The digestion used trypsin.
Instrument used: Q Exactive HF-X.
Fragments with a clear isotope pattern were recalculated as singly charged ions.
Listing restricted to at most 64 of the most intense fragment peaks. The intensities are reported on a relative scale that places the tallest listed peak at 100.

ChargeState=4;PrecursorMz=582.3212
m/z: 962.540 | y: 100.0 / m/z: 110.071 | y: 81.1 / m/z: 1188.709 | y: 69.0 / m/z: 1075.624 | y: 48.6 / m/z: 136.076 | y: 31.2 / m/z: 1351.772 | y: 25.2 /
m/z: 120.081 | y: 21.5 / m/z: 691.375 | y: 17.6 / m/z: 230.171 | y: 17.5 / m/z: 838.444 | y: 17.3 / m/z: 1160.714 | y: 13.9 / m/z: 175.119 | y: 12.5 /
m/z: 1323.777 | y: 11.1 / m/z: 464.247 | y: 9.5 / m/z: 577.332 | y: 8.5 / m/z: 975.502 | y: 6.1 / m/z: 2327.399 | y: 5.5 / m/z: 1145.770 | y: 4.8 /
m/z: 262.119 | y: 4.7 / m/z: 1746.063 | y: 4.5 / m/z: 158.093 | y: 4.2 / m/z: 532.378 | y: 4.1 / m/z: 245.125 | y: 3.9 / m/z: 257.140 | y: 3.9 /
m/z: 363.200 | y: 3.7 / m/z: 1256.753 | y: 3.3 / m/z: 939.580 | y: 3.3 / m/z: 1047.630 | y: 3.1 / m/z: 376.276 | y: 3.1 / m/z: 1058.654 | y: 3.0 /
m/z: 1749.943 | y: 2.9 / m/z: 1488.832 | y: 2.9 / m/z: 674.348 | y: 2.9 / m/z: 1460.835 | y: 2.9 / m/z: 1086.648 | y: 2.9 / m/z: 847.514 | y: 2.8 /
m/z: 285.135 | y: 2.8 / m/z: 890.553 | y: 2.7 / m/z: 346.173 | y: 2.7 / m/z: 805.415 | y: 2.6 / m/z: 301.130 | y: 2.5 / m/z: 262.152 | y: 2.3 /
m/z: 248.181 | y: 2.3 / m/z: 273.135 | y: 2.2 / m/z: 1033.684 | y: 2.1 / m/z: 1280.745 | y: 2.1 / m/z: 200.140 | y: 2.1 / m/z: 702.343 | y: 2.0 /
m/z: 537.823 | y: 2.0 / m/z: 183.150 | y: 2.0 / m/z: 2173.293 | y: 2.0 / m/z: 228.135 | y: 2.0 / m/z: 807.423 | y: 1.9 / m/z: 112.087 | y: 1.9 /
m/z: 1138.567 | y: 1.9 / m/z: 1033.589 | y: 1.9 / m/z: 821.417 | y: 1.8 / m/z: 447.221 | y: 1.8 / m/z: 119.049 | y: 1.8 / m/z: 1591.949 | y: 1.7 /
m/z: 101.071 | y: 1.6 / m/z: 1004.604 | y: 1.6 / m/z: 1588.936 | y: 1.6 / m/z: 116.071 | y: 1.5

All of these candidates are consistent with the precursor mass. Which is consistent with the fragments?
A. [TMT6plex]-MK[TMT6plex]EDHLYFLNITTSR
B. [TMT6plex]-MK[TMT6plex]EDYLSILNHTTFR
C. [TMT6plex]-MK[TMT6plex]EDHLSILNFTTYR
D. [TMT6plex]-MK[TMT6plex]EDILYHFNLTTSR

Candidate D.

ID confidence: confident
Explained peaks: 962.540 = b4, 110.071 = Imm-H, 1188.709 = b6, 1075.624 = b5, 136.076 = Imm-Y, 1351.772 = b7, 120.081 = Imm-F, 691.375 = y6, 230.171 = cleaved tag, 838.444 = y7, 1160.714 = a6, 175.119 = y1, 1323.777 = a7, 464.247 = y4, 577.332 = y5, 975.502 = y8, 262.119 = int. FN, 158.093 = y1-NH3, 245.125 = y2-NH3, 257.140 = int. HF-CO, 363.200 = y3, 1047.630 = a5, 1749.943 = b10, 1488.832 = b8, 674.348 = y6-NH3, 1460.835 = a8, 847.514 = b3, 285.135 = int. HF, 346.173 = y3-NH3, 301.130 = int. YH, 262.152 = y2, 273.135 = int. YH-CO, 200.140 = int. NL-CO, 228.135 = int. NL, 112.087 = Imm-R-NH3, 1138.567 = y9, 821.417 = y7-NH3, 447.221 = y4-NH3